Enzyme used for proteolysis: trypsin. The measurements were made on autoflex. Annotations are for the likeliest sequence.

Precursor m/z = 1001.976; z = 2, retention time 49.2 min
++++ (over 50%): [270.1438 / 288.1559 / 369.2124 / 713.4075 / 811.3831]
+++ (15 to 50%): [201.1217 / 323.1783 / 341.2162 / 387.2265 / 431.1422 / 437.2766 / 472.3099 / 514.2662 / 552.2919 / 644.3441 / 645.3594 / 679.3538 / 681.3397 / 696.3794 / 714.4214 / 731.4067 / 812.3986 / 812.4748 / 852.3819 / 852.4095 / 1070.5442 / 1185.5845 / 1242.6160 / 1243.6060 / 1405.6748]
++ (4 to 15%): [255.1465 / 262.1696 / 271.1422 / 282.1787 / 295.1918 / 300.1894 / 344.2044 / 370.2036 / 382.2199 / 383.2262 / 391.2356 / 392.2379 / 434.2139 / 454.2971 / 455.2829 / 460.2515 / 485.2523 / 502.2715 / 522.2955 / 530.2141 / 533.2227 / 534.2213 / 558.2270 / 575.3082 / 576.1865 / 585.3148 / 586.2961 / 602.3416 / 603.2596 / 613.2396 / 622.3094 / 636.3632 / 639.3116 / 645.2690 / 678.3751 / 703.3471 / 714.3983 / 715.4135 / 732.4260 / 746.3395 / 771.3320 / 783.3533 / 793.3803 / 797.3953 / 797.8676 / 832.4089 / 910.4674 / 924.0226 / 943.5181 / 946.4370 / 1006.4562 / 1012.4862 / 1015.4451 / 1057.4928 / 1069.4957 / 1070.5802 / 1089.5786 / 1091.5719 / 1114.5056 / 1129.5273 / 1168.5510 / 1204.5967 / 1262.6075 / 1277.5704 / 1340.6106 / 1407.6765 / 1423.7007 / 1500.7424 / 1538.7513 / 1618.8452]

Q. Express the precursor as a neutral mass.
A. That works out to 2001.937 Da: (m/z − 1.00728) × 2.

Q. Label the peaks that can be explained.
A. y3 (391.2356), y4 (558.2270), y6 (811.3831), y7 (910.4674), y9 (1168.5510), y11 (1340.6106), b2 (201.1217), b3 (288.1559), b4 (387.2265), y4-H3PO4 (460.2515), y6-H3PO4 (713.4075), y6-H2O (793.3803), y7-H3PO4 (812.4748), y9-H3PO4 (1070.5802), y10-H3PO4 (1185.5845), y11-H3PO4 (1242.6160), y12-H3PO4 (1405.6748), y12-H3PO4++ (703.3471), b3-H2O (270.1438), b4-H2O (369.2124), b6-H2O (645.3594), b9-H2O (946.4370), b14-H2O++ (797.8676), int(GDEE) (431.1422)

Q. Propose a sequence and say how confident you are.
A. SISVLYGDEEVPRS[+79.9663]PFK, 0.99

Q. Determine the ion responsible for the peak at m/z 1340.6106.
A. For m/z 1340.6106, the assignment is y11: the last 11 residues (GDEEVPRSPFK), charge 1+.